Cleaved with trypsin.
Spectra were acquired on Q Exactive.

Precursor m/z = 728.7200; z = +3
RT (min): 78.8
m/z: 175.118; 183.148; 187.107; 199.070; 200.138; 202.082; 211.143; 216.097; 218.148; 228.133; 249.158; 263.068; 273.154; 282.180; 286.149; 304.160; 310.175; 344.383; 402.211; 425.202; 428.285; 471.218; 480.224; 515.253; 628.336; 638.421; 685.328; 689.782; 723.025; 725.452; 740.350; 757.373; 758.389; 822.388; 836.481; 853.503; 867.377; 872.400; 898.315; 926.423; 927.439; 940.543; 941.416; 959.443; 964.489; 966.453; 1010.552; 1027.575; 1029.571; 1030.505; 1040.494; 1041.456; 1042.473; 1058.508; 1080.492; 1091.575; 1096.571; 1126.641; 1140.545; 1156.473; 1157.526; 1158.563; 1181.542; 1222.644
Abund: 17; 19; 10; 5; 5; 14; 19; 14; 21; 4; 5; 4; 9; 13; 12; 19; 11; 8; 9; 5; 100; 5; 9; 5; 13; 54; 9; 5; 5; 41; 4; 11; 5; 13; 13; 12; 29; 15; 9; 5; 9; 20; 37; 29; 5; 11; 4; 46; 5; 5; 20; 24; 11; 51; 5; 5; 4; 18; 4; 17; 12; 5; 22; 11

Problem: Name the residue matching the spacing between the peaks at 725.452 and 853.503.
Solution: The separation is 128.051, consistent with glutamine (Q) at residue mass 128.059.

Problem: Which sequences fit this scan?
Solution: KSQGNLEDSVVSSQSPLPLAK
Confidence: 0.99
Alternatives: none found

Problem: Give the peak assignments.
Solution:
- internal-PL-CO, 183.148
- internal-SV, 187.107
- y2-H2O, 200.138
- internal-PL, 211.143
- internal-SQ, 216.097
- y2, 218.148
- internal-NL, 228.133
- internal-PLA, 282.180
- y4, 428.285
- b9-H2O(2+), 471.218
- b9(2+), 480.224
- b5, 515.253
- b6, 628.336
- y6, 638.421
- y7, 725.452
- b7-NH3, 740.350
- b7, 757.373
- b16(2+), 822.388
- y8-NH3, 836.481
- y8, 853.503
- b8, 872.400
- y9, 940.543
- b9-H2O, 941.416
- b9, 959.443
- y10-NH3, 1010.552
- y10, 1027.575
- a10, 1030.505
- b10-H2O, 1040.494
- b10, 1058.508
- y11, 1126.641
- b11-NH3, 1140.545

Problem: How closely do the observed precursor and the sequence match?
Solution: We calculate m/z 728.7217, so the error is -2.4 ppm.

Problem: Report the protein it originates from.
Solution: inositol-polyphosphate 5-phosphatase (MEDL_15374, A0A8S3QWF1), residues 442 to 462.

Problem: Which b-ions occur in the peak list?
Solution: b5, b6, b7, b8, b9, b10 and b16.